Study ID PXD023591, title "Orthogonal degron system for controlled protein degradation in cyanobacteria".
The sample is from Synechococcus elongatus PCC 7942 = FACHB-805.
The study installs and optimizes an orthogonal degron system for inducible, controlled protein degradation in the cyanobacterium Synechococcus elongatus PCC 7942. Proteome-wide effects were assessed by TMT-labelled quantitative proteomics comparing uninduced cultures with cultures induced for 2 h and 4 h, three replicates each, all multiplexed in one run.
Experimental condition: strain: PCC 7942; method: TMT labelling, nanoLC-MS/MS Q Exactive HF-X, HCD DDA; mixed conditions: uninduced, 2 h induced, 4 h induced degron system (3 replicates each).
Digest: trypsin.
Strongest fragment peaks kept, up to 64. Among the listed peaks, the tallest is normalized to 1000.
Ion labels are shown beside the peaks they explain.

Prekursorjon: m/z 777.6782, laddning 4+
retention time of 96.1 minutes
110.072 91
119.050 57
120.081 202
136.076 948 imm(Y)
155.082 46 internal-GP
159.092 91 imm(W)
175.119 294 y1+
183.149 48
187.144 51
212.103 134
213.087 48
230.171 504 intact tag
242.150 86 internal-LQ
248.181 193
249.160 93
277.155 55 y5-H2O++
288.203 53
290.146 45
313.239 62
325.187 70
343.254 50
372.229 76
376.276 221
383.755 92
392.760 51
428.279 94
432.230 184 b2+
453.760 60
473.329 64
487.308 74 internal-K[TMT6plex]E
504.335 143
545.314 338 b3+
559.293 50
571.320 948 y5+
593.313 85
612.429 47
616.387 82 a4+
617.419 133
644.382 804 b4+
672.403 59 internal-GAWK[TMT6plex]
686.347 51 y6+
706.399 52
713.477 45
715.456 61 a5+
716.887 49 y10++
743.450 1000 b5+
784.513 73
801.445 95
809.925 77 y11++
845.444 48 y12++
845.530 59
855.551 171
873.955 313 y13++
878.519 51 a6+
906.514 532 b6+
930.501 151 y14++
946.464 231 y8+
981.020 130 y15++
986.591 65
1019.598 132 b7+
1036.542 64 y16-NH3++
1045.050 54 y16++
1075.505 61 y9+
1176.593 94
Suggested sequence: [TMT6plex]-SDLVVYLQTLGAWK[TMT6plex]EPYDGPIER, 99%
Modified residues: a TMT 6/10/11-plex tag on the N-terminus and a TMT 6/10/11-plex tag on K14
Formula: C138[13C]8H225N31[15N]2O41
Monoisotopic mass: 3106.6745 Da
Precursor mass error: +3.0 ppm
Protein: Cytochrome c domain-containing protein (Synpcc7942_0201, Q31RT6)
Measured neutral mass: 3106.684 Da
Residues the ladder does not order: S1-D2, P16-Y17, G19-E22